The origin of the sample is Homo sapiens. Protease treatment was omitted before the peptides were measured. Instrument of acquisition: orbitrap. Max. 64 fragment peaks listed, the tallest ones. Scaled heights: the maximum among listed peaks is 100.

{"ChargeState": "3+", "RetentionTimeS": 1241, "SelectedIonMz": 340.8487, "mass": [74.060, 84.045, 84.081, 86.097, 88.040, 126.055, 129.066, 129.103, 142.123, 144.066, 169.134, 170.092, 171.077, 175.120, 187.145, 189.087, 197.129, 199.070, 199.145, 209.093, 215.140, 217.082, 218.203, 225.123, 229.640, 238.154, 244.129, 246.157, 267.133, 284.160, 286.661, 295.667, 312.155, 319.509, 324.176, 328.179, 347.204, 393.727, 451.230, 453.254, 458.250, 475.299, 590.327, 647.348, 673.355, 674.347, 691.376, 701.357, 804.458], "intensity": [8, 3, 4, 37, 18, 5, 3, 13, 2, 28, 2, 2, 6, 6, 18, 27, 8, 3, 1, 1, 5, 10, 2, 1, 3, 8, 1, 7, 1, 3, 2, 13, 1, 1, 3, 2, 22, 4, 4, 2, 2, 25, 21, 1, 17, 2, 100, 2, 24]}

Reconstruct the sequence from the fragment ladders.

Given a precursor m/z of 340.8487 and a charge of 3+, the neutral mass equals 1019.524 Da.

y-ion series, C-terminus onward, starting at 19.018 (water plus a proton):
y1 175.120: +156.102 = R
y2 246.157: +71.037 = A
y3 347.204: +101.047 = T
y4 475.299: +128.095 = K
y5 590.327: +115.028 = D
y6 691.376: +101.049 = T
y7 804.458: +113.082 = L/I
Going from the last y ion to the whole peptide (MH+): 216.07 = maybe C + L/I, or D + T, or E + S; order not shown

Partial sequence: <gap 216.07>LTDKTAR. L stands for leucine or isoleucine, which have the same mass.

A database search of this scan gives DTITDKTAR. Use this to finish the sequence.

The gap of 216.07 is DT, calculated 216.075.
Its calculated mass is 1019.525 Da, and the precursor gives 1019.524.

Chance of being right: 99%
Peak assignments:
175.120 → y1
246.157 → y2
347.204 → y3
475.299 → y4
238.154 → y4^2
590.327 → y5
295.667 → y5^2
691.376 → y6
804.458 → y7
453.254 → y8^2
217.082 → b2
229.640 → y4-NH3^2
286.661 → y5-H2O^2
393.727 → y7-H2O^2
199.070 → b2-H2O
312.155 → b3-H2O
88.040 → a1
189.087 → a2
187.145 → int. TI-CO
197.129 → int. TI-H2O
215.140 → int. TI
244.129 → int. DK
74.060 → imm. T
84.081 → imm. K-NH3
86.097 → imm. L/I